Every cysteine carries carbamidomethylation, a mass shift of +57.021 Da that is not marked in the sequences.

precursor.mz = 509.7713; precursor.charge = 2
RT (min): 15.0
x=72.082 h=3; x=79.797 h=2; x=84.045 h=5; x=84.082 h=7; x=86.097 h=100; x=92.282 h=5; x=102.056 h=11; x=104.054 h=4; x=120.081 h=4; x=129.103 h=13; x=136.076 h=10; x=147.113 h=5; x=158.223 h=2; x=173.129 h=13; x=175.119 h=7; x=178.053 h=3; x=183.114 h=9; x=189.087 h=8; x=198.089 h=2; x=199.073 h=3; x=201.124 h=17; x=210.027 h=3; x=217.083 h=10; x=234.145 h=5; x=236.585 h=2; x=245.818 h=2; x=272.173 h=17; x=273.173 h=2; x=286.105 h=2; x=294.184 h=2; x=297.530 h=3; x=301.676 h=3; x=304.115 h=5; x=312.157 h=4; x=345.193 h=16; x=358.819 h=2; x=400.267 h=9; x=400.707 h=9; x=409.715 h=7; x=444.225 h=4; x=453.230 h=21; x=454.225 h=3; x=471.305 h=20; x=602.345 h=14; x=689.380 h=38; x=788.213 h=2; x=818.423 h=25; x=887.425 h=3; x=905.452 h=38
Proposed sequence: ISESMAKPR (prob. 99%)
Mods: none
Formula: C42H75N13O14S
Error: +0.3 ppm
Protein's organism: Gibberella zeae
Measured neutral mass: 1017.528 Da
Stretches of unproven order: none
Assigned peaks:
x=72.082 h=3 id=n/a; x=79.797 h=2 id=n/a; x=84.045 h=5 id=immonium E-H2O; x=84.082 h=7 id=immonium K-NH3; x=86.097 h=100 id=immonium L/I; x=92.282 h=5 id=n/a; x=102.056 h=11 id=immonium E; x=104.054 h=4 id=immonium M; x=120.081 h=4 id=n/a; x=129.103 h=13 id=n/a; x=136.076 h=10 id=n/a; x=147.113 h=5 id=n/a; x=158.223 h=2 id=n/a; x=173.129 h=13 id=a2; x=175.119 h=7 id=y1; x=178.053 h=3 id=n/a; x=183.114 h=9 id=b2-H2O; x=189.087 h=8 id=internal SE-CO; x=198.089 h=2 id=n/a; x=199.073 h=3 id=internal SE-H2O; x=201.124 h=17 id=b2; x=210.027 h=3 id=n/a; x=217.083 h=10 id=internal SE; x=234.145 h=5 id=n/a; x=236.585 h=2 id=n/a; x=245.818 h=2 id=n/a; x=272.173 h=17 id=y2; x=273.173 h=2 id=n/a; x=286.105 h=2 id=internal SES-H2O; x=294.184 h=2 id=n/a; x=297.530 h=3 id=n/a; x=301.676 h=3 id=y5^2; x=304.115 h=5 id=internal SES; x=312.157 h=4 id=b3-H2O; x=345.193 h=16 id=y6^2; x=358.819 h=2 id=n/a; x=400.267 h=9 id=y3; x=400.707 h=9 id=y7-H2O^2; x=409.715 h=7 id=y7^2; x=444.225 h=4 id=y8-H2O^2; x=453.230 h=21 id=y8^2; x=454.225 h=3 id=n/a; x=471.305 h=20 id=y4; x=602.345 h=14 id=y5; x=689.380 h=38 id=y6; x=788.213 h=2 id=n/a; x=818.423 h=25 id=y7; x=887.425 h=3 id=n/a; x=905.452 h=38 id=y8

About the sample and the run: The sample is from Fusarium graminearum. Stress granule-enriched fraction separated by SDS-PAGE; bands excised and trypsin digested; EASY-nLC-1000 with PepMap C18, 90 min gradient; Q Exactive, positive mode, data-dependent top-10 HCD. Recorded for this sample: extract: stress granule-enriched fraction. Protease for the digest: trypsin. Note that the instrument was Q Exactive.